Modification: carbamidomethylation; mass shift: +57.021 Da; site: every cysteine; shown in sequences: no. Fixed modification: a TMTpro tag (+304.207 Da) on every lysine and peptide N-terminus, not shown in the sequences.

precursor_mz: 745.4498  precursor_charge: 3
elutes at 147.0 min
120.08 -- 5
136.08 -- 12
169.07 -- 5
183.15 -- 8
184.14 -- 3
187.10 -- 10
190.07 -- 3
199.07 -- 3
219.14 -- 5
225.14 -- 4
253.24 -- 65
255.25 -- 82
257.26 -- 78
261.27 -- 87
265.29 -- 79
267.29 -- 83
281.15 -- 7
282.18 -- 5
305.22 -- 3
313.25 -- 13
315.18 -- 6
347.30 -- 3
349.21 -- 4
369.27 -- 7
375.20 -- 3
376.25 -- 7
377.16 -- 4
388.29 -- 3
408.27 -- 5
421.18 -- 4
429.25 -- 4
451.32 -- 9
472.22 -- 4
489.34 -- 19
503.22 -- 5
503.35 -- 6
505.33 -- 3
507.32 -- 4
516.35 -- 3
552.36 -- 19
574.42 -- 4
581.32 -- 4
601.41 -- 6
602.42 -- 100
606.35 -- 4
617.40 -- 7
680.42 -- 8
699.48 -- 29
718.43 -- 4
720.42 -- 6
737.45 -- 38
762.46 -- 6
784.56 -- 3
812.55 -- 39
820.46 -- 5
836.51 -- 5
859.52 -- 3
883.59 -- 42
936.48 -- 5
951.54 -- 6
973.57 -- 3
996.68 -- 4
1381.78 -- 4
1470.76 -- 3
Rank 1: ALLPLALEGTDVGQTK 99%
Modified residues: only the fixed ones
Error: +4.3 ppm
Intensity explained: 34%
Backbone bonds with an ion: 13 of 15
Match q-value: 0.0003
Stretches of unproven order: E8-T10
Matched peaks: 282.18 [internal PLA]; 305.22 [cleaved tag]; 376.25 [b1]; 451.32 [y1]; 489.34 [b2]; 552.36 [y2]; 574.42 [a3]; 602.42 [b3]; 680.42 [y3]; 699.48 [b4]; 720.42 [y4-17]; 737.45 [y4]; 784.56 [a5]; 812.55 [b5]; 836.51 [y5]; 883.59 [b6]; 951.54 [y6]; 996.68 [b7]

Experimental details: Sample species: Cricetulus griseus. Experimental condition: run type: fraction series; strain: CHO-K1 GS; material: cells; extract: tryptic peptides, high pH reversed-phase fraction; fraction: fraction 3. Digestion enzyme: trypsin. Instrument of acquisition: timsTOF Pro.